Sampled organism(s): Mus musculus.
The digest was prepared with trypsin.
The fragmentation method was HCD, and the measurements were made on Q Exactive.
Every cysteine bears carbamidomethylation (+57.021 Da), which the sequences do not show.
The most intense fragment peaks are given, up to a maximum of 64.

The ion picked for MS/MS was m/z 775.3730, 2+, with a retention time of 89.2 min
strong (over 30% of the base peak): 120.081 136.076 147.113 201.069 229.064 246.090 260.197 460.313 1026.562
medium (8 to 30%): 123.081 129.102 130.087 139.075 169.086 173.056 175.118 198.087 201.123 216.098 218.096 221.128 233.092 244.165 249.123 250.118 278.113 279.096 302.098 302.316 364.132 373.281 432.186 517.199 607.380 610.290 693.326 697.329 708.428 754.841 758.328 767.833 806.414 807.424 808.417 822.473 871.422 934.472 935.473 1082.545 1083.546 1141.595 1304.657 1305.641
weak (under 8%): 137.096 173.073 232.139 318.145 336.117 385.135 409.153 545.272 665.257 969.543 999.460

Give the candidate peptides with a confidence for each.
MNYDGFNTFSILK, confident, 99%

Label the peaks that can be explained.
- 246.090: b2
- 136.076: imm. Y
- 120.081: imm. F
- 1026.562: y9
- 460.313: y4
- 260.197: y2
- 147.113: y1
- 229.064: b2-NH3
- 250.118: int. NY-CO
- 822.473: y7
- 1141.595: y10
- 129.102: y1-H2O
- 708.428: y6
- 130.087: y1-NH3
- 1304.657: y11
- 607.380: y5
- 216.098: int. NT
- 278.113: int. NY
- 198.087: int. NT-H2O
- 279.096: int. YD
- 373.281: y3
- 221.128: int. TF-CO
- 218.096: a2
- 173.056: int. DG
- 201.123: int. SI
- 249.123: int. TF
- 409.153: b3
- 336.117: int. YDG
- 969.543: y8

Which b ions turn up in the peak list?
b2 and b3.

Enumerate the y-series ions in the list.
y1, y2, y3, y4, y5, y6, y7, y8, y9, y10 and y11.